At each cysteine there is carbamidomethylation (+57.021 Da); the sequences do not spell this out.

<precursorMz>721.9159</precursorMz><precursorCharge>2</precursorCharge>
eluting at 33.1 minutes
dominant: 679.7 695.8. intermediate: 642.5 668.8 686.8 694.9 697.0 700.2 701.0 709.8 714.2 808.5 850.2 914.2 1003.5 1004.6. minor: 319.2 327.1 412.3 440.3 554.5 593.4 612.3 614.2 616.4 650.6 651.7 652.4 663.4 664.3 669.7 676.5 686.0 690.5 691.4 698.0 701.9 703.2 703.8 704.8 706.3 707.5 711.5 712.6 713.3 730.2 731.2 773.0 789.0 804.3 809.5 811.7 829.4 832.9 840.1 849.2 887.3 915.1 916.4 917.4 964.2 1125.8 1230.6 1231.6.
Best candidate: IVNISSVNALIGDK
Conf.: 0.99
Alternatives: none
Modifications: none; Intensity explained: 13%; Bond coverage: 8 of 13; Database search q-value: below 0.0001; Measured neutral mass: 1441.817 Da; Residues the ladder does not order: I1-V2, A9-I11, G12-K14
Assigned peaks: 319.2 is y3, 327.1 is b3, 412.3 is a4, 440.3 is b4, 614.2 is b6, 616.4 is y6, 730.2 is y7, 829.4 is y8, 916.4 is y9, 1003.5 is y10, 1004.6 is y10 M+1, 1230.6 is y12, 1231.6 is y12 M+1

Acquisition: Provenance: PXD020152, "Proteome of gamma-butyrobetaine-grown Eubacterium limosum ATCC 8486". Taxonomy: Eubacterium limosum. The sample: strain: ATCC 8486; genome: CP019962.1; material: cells; treatment: gamma-butyrobetaine as growth substrate; dose: 50 mM; medium: defined anaerobic low salt medium. Proteins were digested with trypsin. Data acquired on Orbitrap Fusion. Fragments were measured at unit resolution, so match them within 0.5 m/z.